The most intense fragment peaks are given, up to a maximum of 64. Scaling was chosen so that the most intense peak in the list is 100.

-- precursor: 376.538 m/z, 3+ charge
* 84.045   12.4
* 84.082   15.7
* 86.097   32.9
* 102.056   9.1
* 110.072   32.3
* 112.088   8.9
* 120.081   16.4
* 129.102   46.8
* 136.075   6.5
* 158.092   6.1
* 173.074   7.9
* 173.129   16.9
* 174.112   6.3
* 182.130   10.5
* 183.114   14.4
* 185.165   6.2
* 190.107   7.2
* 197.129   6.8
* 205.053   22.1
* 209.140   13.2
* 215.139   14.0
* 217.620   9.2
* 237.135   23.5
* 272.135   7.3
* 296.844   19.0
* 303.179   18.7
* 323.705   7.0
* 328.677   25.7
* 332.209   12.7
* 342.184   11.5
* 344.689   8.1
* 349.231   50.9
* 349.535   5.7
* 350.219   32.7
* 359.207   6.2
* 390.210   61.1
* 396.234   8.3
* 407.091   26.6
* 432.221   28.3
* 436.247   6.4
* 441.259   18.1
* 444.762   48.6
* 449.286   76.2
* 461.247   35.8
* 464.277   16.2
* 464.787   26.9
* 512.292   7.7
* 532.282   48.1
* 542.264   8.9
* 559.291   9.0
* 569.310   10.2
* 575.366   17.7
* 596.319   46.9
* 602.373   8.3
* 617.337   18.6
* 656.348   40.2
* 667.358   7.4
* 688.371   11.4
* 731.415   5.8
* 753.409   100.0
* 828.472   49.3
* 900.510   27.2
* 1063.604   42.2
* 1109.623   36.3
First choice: HVIVM[Oxidation]AATNR (99%)
Molecular formula: C47H82N16O14S; Calculated monoisotopic mass: 1126.5917 Da; Intensity explained: 32%; Source protein: Transitional endoplasmic reticulum ATPase (VCP, P55072); Location: 340-349; Organism: Homo sapiens; Residues the ladder does not order: H1-V2, T8-R10
Peak labels:
390.21 y3 +TNR
461.25 y4 +A
532.28 y5 +A
237.14 b2 +HV
350.22 b3 +I
449.29 b4 +V
596.32 b5 +M[Oxidation]
667.36 b6 +A
158.09 y1-17
272.14 y2-17
332.21 b3-18
209.14 a2
86.10 imm. L/I
110.07 imm. H
112.09 imm. R-17

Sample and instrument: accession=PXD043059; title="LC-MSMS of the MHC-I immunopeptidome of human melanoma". The specimen is from Homo sapiens. Keep in mind that nobody digested this sample with a protease before measuring it. What were the spectra measured on? orbitrap.